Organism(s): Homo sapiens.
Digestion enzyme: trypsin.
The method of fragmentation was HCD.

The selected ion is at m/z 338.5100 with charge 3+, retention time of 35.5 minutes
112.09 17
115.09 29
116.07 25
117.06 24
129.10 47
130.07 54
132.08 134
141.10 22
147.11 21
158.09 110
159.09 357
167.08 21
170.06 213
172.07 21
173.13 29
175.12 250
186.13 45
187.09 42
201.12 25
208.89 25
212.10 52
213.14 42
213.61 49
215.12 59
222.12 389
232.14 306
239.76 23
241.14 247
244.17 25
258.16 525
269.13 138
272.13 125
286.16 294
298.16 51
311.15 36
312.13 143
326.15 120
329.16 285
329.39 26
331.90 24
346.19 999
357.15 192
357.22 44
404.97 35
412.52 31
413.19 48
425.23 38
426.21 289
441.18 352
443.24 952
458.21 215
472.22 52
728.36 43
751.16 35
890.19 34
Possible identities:
1) WVGDLPNGR - 0.90
Formula: C45H68N14O13 | Precursor error: -0.8 ppm | Bond coverage: 6 of 8 | Source protein: Mucin-like protein 1 (MUCL1, Q96DR8) | Taxon: Homo sapiens | Order not fixed by the main ion series: W1-V2, G3-D4
Annotated peaks: y1+ 175.12 | y2+ 232.14 | y3+ 346.19 | y4+ 443.24 | y4++ 222.12 | b2+ 286.16 | b4+ 458.21 | y1-NH3+ 158.09 | y2-NH3+ 215.12 | y3-NH3+ 329.16 | y4-H2O+ 425.23 | y4-NH3+ 426.21 | y4-NH3++ 213.61 | a2+ 258.16 | int. NG 172.07 | int. PN 212.10 | int. PNG 269.13 | int. VGD 272.13 | immonium R-NH3 112.09 | immonium W 159.09